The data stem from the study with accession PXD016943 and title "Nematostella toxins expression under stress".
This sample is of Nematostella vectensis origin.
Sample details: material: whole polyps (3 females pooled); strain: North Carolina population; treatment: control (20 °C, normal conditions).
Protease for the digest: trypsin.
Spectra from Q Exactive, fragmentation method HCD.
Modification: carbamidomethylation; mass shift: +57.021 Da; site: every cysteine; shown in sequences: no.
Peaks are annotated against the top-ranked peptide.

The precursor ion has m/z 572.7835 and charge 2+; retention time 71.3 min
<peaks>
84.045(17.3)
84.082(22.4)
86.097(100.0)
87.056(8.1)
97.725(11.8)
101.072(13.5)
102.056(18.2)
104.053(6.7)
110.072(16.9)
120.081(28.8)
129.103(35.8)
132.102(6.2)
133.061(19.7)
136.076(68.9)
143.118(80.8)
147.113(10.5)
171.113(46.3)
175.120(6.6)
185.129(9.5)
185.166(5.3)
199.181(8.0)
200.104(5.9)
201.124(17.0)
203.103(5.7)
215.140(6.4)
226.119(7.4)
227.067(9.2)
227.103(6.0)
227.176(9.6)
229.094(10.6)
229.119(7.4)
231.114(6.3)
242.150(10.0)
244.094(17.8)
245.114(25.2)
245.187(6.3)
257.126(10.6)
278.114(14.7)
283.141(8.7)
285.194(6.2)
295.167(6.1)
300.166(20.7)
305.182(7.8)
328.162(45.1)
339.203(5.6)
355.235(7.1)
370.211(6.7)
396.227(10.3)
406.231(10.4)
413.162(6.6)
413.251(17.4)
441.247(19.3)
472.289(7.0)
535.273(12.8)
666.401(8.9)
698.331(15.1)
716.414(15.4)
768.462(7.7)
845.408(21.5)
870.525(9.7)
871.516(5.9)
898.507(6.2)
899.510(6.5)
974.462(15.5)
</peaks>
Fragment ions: 147.113 (y1 +K) | 305.182 (y3 +SA) | 406.231 (y4 +T) | 535.273 (y5 +E) | 698.331 (y6 +Y) | 845.408 (y7 +F) | 171.113 (b2 +GL) | 129.103 (y1-H2O) | 201.124 (y2-NH3) | 143.118 (a2) | 84.045 (immonium E-H2O) | 84.082 (immonium K-NH3) | 86.097 (immonium L/I) | 102.056 (immonium E) | 120.081 (immonium F) | 136.076 (immonium Y)
What it could be:
  GLEFYETSAK - 99%
PTMs: none
Calculated mass: 1143.5448 Da
Precursor mass error: +6.7 ppm
Matched intensity: 50%
Cleavages seen: 7 of 9
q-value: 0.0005
From protein: Ras-related protein Rab-3 (NEMVEDRAFT_v1g191466, A7SMW8)
Protein's organism: Nematostella vectensis
Neutral mass: 1143.552 Da
Stretches of unproven order: G1-L2, S8-A9